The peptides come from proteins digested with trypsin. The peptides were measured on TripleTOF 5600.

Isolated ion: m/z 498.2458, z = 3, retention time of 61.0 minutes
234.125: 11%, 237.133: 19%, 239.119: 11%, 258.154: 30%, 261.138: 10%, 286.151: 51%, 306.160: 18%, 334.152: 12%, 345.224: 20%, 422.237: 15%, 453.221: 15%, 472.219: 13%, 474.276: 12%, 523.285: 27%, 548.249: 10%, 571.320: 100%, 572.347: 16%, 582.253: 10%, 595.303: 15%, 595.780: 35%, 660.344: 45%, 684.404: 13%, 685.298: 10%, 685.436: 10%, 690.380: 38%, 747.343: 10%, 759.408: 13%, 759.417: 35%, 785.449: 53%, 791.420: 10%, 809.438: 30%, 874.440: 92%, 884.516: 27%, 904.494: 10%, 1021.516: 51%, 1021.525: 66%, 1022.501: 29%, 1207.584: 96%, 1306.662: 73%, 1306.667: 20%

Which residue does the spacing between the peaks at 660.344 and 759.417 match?
A residue mass of 99.068, that of valine (V), matches the observed gap of 99.073.

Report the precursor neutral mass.
Evaluating 3 × (m/z − 1.00728) gives 1491.716 Da.

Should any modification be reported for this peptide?
No, none.

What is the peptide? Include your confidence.
GEVWFDVHTFQK
Confidence in the match: almost certain, 99%

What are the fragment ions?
[(422.237, "y3"), (523.285, "y4"), (660.344, "y5"), (759.417, "y6"), (874.440, "y7"), (1021.516, "y8"), (1207.584, "y9"), (1306.662, "y10"), (472.219, "b4"), (595.303, "y9-H2O²⁺"), (595.780, "y9-NH3²⁺"), (237.133, "internal-VH"), (306.160, "internal-WF-CO"), (334.152, "internal-WF"), (548.249, "internal-VWFD")]

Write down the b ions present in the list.
b4.